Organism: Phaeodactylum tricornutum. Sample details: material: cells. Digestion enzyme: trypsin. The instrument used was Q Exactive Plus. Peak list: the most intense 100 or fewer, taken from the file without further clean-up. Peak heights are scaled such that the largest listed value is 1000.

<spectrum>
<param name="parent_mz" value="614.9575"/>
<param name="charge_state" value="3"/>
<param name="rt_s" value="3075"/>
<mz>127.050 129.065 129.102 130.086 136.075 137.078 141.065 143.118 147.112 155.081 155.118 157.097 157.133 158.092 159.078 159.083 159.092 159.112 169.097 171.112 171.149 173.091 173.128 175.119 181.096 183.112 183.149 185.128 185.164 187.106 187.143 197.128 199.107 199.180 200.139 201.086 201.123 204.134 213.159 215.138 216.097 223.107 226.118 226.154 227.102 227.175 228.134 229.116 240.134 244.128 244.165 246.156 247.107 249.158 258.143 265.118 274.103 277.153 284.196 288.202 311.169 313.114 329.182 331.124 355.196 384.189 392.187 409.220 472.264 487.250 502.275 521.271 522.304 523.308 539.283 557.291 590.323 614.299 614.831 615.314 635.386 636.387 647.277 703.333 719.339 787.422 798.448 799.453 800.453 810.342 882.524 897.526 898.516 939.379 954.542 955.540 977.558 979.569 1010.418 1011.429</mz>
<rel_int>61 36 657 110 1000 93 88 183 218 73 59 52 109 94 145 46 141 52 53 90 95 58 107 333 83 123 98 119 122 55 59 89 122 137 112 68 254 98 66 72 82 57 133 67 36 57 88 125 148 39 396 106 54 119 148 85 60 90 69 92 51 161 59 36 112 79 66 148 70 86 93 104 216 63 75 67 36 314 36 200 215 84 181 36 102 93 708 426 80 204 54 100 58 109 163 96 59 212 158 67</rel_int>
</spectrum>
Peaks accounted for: y1 147.112; y2 244.165; y4 487.250; y4++ 244.128; y5 647.277; y6 810.342; y7 939.379; y8 1010.418; b2 229.116; b5 557.291; y1-H2O 129.102; y1-NH3 130.086; y2-H2O 226.154; y3-NH3 355.196; b5-H2O 539.283; b6-NH3 703.333; a2 201.123; internal-LNT-H2O 311.169; internal-LNT 329.182; imm Y 136.075; imm Y 13C 137.078; y8 13C 1011.429
Rank 1: EVLNTYIAEYC(cam)DQPK (99%)
Modifications: carbamidomethylation on C11 | Calculated mass: 1841.8506 Da | Precursor mass error: +0.1 ppm | Matched intensity: 32% | Backbone bonds with an ion: 9 of 14 | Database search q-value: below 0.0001 | From protein: ATP-dependent Clp protease proteolytic subunit (PTTT1_LOCUS34714, A0A8J9X4G3)